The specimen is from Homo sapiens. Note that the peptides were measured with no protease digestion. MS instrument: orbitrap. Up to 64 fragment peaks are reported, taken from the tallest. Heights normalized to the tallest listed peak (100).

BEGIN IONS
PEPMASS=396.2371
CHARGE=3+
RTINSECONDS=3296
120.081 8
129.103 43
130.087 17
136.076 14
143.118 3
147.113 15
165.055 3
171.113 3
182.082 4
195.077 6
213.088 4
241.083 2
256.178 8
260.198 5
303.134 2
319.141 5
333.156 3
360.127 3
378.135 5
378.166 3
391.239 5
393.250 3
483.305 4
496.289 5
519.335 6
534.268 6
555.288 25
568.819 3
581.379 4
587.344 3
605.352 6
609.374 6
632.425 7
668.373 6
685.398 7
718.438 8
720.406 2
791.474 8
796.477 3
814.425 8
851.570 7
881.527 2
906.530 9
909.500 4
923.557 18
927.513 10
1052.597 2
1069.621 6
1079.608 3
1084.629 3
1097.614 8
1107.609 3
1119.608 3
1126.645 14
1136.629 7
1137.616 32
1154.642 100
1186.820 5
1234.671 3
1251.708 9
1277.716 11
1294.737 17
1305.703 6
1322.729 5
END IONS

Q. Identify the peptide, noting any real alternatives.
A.
1) RVPSDLKMLK, probability 0.99

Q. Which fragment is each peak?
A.
| m/z | ion |
|---|---|
| 120.08 | b2-NH3²⁺ |
| 129.10 | y1-H2O |
| 130.09 | y1-NH3 |
| 147.11 | y1 |
| 256.18 | b2 |
| 260.20 | y2 |
| 391.24 | y3 |
| 519.34 | y4 |
| 555.29 | b5 |
| 632.43 | y5 |
| 668.37 | b6 |
| 796.48 | b7 |
| 909.50 | b8-H2O |
| 927.51 | b8 |